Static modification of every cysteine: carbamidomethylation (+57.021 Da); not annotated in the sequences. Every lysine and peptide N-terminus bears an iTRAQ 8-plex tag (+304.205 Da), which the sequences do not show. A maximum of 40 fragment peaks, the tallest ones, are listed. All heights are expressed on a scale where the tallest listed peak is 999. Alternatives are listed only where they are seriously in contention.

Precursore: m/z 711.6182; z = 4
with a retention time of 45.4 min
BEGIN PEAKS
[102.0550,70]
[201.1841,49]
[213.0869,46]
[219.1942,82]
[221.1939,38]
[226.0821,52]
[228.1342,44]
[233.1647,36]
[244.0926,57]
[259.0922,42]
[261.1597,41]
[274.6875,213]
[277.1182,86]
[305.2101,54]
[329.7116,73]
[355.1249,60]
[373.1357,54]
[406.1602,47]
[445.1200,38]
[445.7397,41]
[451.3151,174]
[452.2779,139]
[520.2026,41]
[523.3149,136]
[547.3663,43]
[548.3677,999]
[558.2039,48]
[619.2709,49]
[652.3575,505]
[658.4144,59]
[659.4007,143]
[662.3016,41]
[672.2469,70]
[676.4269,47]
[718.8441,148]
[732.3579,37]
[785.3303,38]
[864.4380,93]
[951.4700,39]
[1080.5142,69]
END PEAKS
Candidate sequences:
1. FAEPDSEENILFEENVQPK (99%)
Molecular formula: C113[13C]14H195N29[15N]2O42
Calculated mass: 2842.4486 Da
Error: -1.7 ppm
Backbone bonds with an ion: 9 of 18
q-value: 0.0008
Protein: Son of sevenless homolog 1 (Drosophila) (Sos1, A6H9Q3)
Residues: 577-595
Residues the ladder does not order: P4-D5, E8-V16
Labelled peaks: 102.06: immonium E, 213.09: int PD, 226.08: int EN-18, 228.13: int NI, 233.16: int LF-28, 244.09: int EN, 259.09: int EE, 261.16: int LF, 274.69: y2(2+), 277.12: int FE, 305.21: tag ion, 355.12: int EEN-18, 373.14: int EEN, 406.16: int FEE, 451.32: y1, 452.28: b1, 520.20: int FEEN, 523.31: b2, 548.37: y2, 558.20: int PDSEE, 652.36: b3, 658.41: y3-18, 659.40: y3-17, 672.25: int PDSEEN, 676.43: y3, 864.44: b5, 951.47: b6, 1080.51: b7

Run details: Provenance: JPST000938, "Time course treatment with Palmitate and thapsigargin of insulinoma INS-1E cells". This one is from Rattus rattus. Recorded for this sample: material: INS-1E insulinoma cells; strain: INS-1E. Proteins were proteolysed with trypsin. Instrument: LTQ Orbitrap Velos, HCD.